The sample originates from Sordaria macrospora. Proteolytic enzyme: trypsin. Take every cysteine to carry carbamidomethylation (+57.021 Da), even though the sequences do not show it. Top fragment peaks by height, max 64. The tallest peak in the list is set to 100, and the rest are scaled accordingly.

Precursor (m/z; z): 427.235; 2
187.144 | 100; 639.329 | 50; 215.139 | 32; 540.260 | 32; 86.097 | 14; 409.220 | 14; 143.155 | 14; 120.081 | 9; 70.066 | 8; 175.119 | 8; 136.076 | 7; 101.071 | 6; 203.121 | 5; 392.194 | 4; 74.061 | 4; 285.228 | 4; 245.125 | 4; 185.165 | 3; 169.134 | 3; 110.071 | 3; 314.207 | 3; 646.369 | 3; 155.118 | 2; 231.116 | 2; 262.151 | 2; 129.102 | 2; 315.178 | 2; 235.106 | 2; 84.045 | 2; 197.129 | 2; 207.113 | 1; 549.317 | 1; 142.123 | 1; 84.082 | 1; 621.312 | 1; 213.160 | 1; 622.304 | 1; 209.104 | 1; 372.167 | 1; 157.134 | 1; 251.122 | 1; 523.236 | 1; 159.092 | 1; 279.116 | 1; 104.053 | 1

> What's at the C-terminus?
R = arginine.

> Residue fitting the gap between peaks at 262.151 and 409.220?
Gap of 147.069 observed, consistent with residue mass 147.068 for phenylalanine (F).

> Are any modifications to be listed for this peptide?
No.

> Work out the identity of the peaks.
* 187.144 = a2
* 639.329 = y5
* 215.139 = b2
* 540.260 = y4
* 86.097 = Imm-L/I
* 409.220 = y3
* 120.081 = Imm-F
* 175.119 = y1
* 203.121 = internal-VM-CO
* 392.194 = y3-NH3
* 74.061 = a1
* 245.125 = y2-NH3
* 185.165 = internal-LV-CO
* 314.207 = b3
* 231.116 = internal-VM
* 262.151 = y2
* 235.106 = internal-FS
* 197.129 = b2-H2O
* 207.113 = internal-FS-CO
* 621.312 = y5-H2O
* 213.160 = internal-LV
* 622.304 = y5-NH3
* 251.122 = internal-MF-CO
* 523.236 = y4-NH3
* 279.116 = internal-MF
* 104.053 = Imm-M

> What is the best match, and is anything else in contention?
TLVMFSR
Confidence in the match: secure, 99%

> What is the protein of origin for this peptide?
AB hydrolase-1 domain-containing protein (SMACR_03595, A0A8S8ZZ64), residues 283 to 289.